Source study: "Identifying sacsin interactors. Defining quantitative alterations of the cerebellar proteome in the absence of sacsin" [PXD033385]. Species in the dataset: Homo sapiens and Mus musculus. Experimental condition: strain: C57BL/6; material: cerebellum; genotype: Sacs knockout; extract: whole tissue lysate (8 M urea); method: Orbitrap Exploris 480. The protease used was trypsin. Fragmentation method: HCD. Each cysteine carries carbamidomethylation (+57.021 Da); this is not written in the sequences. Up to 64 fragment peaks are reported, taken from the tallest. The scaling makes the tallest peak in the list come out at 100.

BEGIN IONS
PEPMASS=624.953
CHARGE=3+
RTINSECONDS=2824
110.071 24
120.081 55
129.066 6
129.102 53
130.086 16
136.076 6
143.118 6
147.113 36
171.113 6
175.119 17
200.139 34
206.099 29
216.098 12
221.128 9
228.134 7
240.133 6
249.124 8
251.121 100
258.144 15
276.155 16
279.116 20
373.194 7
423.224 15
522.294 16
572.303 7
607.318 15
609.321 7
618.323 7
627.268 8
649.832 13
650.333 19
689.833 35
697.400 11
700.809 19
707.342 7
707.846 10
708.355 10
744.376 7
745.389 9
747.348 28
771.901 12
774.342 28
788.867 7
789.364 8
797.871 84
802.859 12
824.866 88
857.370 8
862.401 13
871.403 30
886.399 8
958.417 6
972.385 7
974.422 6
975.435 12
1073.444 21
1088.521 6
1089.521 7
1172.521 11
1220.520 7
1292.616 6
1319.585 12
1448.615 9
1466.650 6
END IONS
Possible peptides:
1. MFTDGGEDRVQDVFEK 99%
Modifications: none
Theoretical neutral mass: 1871.8360 Da
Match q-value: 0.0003
Precursor neutral mass: 1871.837 Da
Termini: one end was not made by the enzyme
Residues the ladder does not order: G5-D12
Assignments: 120.08 is immonium F, 129.10 is y1-H2O, 130.09 is y1-NH3, 147.11 is y1, 200.14 is int VQ-CO, 221.13 is int FT-CO, 228.13 is int VQ, 249.12 is int FT, 251.12 is a2, 258.14 is y2-H2O, 276.16 is y2, 279.12 is b2, 423.22 is y3, 522.29 is y4, 689.83 is y12^2, 747.35 is y13^2, 788.87 is y14-H2O^2, 789.36 is y14-NH3^2, 797.87 is y14^2, 862.40 is y15-H2O^2, 871.40 is y15^2